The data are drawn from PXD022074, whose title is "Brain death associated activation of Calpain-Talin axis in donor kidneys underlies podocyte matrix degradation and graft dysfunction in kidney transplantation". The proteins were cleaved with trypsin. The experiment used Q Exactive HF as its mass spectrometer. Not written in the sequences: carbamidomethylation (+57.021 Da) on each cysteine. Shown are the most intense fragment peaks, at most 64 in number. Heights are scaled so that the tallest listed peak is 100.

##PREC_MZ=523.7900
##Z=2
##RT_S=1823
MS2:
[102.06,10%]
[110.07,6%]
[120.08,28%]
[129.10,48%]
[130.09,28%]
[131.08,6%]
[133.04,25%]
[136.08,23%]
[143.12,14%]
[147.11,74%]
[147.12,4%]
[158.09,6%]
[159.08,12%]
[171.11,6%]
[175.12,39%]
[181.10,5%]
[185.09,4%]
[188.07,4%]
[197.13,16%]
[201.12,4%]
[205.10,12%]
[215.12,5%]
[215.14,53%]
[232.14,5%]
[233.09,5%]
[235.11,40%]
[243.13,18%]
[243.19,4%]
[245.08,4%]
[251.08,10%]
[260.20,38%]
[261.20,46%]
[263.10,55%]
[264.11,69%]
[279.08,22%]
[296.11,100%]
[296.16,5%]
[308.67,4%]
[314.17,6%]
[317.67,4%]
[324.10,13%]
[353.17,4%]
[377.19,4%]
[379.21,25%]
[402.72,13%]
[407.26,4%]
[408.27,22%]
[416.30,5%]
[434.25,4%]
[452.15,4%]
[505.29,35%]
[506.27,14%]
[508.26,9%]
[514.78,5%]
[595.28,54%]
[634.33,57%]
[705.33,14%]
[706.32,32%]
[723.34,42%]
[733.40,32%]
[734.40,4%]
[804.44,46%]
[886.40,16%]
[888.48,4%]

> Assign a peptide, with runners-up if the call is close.
ELAVEAMKR
Estimated confidence: 90%

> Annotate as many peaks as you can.
- y1, 175.12
- y3, 434.25
- y4, 505.29
- y5, 634.33
- y5²⁺, 317.67
- y6, 733.40
- y7, 804.44
- y7²⁺, 402.72
- b2, 243.13
- b3, 314.17
- y1-NH3, 158.09
- y5-H2O²⁺, 308.67
- b3-H2O, 296.16
- a1, 102.06
- a2, 215.14
- precursor-H2O²⁺, 514.78

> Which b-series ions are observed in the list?
b2 and b3.

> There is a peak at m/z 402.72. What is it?
m/z 402.72: y7²⁺, the last 7 residues (AVEAMKR), charge 2+.

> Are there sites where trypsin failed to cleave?
1 skipped, after K8.

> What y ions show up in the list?
y1, y3, y4, y5, y6 and y7.